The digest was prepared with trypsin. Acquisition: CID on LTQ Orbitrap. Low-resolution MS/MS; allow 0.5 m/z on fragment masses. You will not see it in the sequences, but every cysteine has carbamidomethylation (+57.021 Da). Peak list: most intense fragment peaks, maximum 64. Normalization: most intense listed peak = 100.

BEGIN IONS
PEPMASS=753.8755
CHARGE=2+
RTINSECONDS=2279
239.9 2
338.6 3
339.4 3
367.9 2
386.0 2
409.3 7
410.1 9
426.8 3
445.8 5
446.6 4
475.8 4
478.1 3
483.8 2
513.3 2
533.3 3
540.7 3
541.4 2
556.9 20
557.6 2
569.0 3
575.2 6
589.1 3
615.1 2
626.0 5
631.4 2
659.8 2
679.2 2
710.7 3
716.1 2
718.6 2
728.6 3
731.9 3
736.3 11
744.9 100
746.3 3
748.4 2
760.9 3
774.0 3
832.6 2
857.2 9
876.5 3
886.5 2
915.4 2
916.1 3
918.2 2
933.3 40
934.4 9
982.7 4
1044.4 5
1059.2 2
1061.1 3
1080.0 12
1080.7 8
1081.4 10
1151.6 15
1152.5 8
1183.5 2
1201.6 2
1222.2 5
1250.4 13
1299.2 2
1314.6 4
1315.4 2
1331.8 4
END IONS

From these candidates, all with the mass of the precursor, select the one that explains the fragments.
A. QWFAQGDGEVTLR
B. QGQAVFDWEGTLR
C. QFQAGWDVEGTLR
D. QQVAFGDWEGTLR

Answer: D (QQVAFGDWEGTLR). Matches among the b and y ions: 2 for A, 8 for B, 4 for C and 14 for D.

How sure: 99%
Peak identities: 575.2 [y5]; 876.5 [y7]; 933.3 [y8]; 540.7 [y9^2]; 1151.6 [y10]; 1250.4 [y11]; 746.3 [b7]; 239.9 [b2-17]; 410.1 [b4-17]; 1044.4 [b9-17]; 1314.6 [b12-18]; 744.9 [precursor-18^2]; 934.4 [y8 13C]; 1152.5 [y10 13C]